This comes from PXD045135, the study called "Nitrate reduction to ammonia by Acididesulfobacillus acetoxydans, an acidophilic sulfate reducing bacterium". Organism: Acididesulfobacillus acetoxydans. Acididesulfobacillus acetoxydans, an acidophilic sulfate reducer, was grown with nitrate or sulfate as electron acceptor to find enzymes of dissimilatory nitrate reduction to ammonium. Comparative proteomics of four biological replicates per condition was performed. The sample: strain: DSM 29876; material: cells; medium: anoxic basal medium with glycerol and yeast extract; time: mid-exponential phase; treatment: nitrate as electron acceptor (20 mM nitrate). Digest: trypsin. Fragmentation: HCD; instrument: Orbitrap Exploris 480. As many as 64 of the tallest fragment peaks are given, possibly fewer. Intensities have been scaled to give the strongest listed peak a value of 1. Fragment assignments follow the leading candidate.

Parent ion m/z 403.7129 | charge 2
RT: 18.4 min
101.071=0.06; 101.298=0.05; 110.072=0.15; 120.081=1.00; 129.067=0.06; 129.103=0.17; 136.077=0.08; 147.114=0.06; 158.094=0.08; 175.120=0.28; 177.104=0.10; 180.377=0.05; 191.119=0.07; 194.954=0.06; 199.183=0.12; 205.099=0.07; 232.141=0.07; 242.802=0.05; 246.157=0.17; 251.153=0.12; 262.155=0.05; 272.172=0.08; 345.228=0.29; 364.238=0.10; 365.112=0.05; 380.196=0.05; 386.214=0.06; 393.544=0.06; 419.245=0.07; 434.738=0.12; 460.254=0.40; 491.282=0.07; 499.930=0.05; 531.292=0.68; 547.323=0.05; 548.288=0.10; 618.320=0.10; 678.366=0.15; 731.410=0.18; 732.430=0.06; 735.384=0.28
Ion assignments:
101.071 → a2
120.081 → Imm-F
129.067 → b2
158.094 → y1-NH3
175.120 → y1
177.104 → internal-GF-CO
205.099 → internal-GF
232.141 → y2
345.228 → y3
460.254 → y4
531.292 → y5
678.366 → y6
735.384 → y7
Peptide candidates:
* AGFADLGR, probability 0.99
Modified residues: none | Elemental formula: C35H55N11O11 | Cleavages seen: 7 of 7 | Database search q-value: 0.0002 | From protein: Acyl-CoA N-acyltransferase (DEACI_0218, A0A8S0WDV5) | Location: 134-141